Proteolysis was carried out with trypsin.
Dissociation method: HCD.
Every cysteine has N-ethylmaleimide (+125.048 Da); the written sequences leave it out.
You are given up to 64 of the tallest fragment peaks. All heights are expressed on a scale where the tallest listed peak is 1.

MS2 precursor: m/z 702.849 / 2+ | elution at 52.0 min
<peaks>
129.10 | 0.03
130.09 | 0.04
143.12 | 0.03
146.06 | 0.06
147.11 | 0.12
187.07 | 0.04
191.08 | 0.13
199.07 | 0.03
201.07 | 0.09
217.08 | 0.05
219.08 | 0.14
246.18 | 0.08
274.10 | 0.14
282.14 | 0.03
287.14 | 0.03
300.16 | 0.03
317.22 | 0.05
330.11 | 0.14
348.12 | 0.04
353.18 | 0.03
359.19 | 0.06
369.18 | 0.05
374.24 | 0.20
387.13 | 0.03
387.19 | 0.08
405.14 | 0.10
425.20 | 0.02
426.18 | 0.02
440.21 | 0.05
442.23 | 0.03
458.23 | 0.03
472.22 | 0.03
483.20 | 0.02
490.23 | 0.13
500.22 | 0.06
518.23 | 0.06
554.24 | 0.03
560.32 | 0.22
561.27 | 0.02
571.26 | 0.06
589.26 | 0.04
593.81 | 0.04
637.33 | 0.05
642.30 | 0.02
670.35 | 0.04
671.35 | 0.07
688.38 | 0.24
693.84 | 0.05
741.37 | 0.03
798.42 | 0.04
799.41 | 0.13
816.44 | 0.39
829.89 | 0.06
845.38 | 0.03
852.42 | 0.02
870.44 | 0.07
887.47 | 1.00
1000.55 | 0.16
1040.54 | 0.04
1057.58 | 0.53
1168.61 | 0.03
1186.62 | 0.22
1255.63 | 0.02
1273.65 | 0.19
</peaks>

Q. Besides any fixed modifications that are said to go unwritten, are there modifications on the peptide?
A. No modification to report.

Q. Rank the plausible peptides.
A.
#1 MSEGLAQQWGAVK (prob. 0.99)

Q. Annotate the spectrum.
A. [(129.10, "y1-18"), (130.09, "y1-17"), (147.11, "y1"), (187.07, "internal EG"), (191.08, "a2"), (199.07, "internal SE-18"), (201.07, "b2-18"), (217.08, "internal SE"), (219.08, "b2"), (246.18, "y2"), (274.10, "internal SEG"), (282.14, "internal EGL-18"), (300.16, "internal EGL"), (317.22, "y3"), (330.11, "b3-18"), (348.12, "b3"), (374.24, "y4"), (387.13, "b4-18"), (387.19, "internal SEGL"), (405.14, "b4"), (490.23, "a5"), (500.22, "b5-18"), (518.23, "b5"), (560.32, "y5"), (561.27, "a6"), (571.26, "b6-18"), (589.26, "b6"), (593.81, "y11^2"), (637.33, "y12^2"), (671.35, "y6-17"), (688.38, "y6"), (693.84, "parent-18^2"), (799.41, "y7-17"), (816.44, "y7"), (845.38, "b8"), (870.44, "y8-17"), (887.47, "y8"), (1000.55, "y9"), (1057.58, "y10"), (1168.61, "y11-18"), (1186.62, "y11"), (1255.63, "y12-18"), (1273.65, "y12")]